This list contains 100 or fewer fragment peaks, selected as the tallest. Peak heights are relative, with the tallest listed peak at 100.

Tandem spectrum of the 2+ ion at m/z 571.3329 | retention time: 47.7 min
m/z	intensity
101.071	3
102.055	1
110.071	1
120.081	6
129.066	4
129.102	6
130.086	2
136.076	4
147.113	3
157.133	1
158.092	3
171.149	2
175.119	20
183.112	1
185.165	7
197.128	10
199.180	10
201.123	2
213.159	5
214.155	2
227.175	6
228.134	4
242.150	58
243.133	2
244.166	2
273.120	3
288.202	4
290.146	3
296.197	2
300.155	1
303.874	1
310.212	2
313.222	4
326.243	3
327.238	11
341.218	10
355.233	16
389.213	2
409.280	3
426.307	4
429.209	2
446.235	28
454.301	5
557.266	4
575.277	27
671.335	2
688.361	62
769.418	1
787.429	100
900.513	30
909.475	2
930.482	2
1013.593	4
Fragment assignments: {"787.429": "y7", "688.361": "y6", "242.150": "b3", "900.513": "y8", "446.235": "y4", "575.277": "y5", "175.119": "y1", "355.233": "b4", "327.238": "a4", "199.180": "int(LI-CO)", "185.165": "int(IV-CO)", "227.175": "int(LI)", "213.159": "int(IV)", "454.301": "b5", "426.307": "a5", "1013.593": "y9", "129.066": "b2", "557.266": "y5-H2O", "101.071": "a2", "158.092": "y1-NH3", "290.146": "y2", "273.120": "y2-NH3", "326.243": "int(LIV)", "389.213": "y3", "429.209": "y4-NH3", "671.335": "y6-NH3", "243.133": "int(LE)", "214.155": "a3", "300.155": "int(LEG)", "102.055": "immonium E", "769.418": "y7-H2O"}
ID: GALIVLEGVDR
Chance of being right: 0.99
PTMs: none
Chemical formula: C50H88N14O16
Calculated mass: 1140.6503 Da
Precursor error: +0.9 ppm
Source protein: Thymidylate kinase (DTYMK, P23919)
Protein positions: 6-16
Protein's organism: Homo sapiens
Precursor neutral mass: 1140.651 Da

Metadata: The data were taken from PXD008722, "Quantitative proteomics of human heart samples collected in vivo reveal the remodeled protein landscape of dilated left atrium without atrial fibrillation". The biological material was derived from Homo sapiens. The sample: material: right atrium biopsy; clinical group: mitral valve regurgitation; fraction: 12. The digest was prepared with trypsin. Setup: Q Exactive, HCD.